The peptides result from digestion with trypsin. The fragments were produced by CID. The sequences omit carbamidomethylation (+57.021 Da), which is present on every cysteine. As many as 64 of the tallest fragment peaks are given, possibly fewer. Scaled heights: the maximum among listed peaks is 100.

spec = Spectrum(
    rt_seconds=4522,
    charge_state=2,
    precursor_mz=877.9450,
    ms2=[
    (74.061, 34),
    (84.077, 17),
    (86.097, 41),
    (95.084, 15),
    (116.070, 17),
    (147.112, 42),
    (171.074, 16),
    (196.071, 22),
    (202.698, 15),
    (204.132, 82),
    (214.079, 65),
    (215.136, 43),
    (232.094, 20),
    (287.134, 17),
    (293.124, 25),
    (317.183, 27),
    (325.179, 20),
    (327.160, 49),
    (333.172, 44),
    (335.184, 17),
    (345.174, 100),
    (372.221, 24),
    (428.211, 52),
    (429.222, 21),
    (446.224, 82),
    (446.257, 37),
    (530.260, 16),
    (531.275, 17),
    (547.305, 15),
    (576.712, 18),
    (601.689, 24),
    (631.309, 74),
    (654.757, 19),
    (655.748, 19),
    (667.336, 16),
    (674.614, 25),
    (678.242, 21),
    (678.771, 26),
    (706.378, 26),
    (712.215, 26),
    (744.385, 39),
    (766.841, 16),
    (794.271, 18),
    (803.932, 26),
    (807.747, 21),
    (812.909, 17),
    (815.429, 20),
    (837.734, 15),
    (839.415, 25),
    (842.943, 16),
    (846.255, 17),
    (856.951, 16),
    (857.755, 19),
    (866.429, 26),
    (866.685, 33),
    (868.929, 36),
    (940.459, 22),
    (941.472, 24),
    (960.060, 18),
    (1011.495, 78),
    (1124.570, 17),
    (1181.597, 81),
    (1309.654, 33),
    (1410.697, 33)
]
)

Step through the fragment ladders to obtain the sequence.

From precursor m/z 877.9450 and charge 2+, the neutral mass comes to 1753.875 Da.

y series from the C-terminal end, starting value H2O + H+ (19.018):
y1 147.112: +128.094 = K
y2 204.132: +57.020 = G
y3 333.172: +129.040 = E
y4 446.257: +113.085 = L/I
y5 547.305: +101.048 = T
y7 839.415: +292.110 = tentatively E + Y, order unknown
y8 940.459: +101.044 = T
y9 1011.495: +71.036 = A
y10 1124.570: +113.075 = L/I
y11 1181.597: +57.027 = G
y12 1309.654: +128.057 = Q
y13 1410.697: +101.043 = T
Going from the last y ion to the whole peptide (MH+): 344.19 = residues not identified by this step

From a start of one proton (1.007), the b ions read from the N-terminal end:
b2 232.094: +231.087 = tentatively A + C(+57.02), order unknown
b3 345.174: +113.080 = L/I
b4 446.224: +101.050 = T
b6 631.309: +185.085 = tentatively A + N, or G + Q, order unknown
b7 744.385: +113.076 = L/I
b8 815.429: +71.044 = A

Partial sequence: {231.087}LTQGLAT{292.110}TLEGK. Any L could be I.

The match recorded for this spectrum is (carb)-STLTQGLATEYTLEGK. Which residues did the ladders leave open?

231.087 Da is (carb)-ST, whose residues add up to 231.086.
292.110 Da is EY, whose residues add up to 292.106.
Calculated mass 1753.873 Da; observed 1753.875 Da.

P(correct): 0.90
Matched peaks: 345.174: b3 | 446.224: b4 | 204.132: y2 | 1181.597: y11 | 1011.495: y9 | 631.309: b6 | 214.079: b2-18 | 428.211: b4-18 | 327.160: b3-18 | 333.172: y3 | 215.136: int TL | 147.112: y1 | 86.097: immonium L/I | 744.385: b7 | 446.257: y4 | 868.929: p-18^2 | 1309.654: y12 | 1410.697: y13 | 317.183: a3 | 839.415: y7 | 940.459: y8 | 815.429: b8 | 232.094: b2 | 287.134: int TQG | 1124.570: y10 | 812.909: y15^2 | 547.305: y5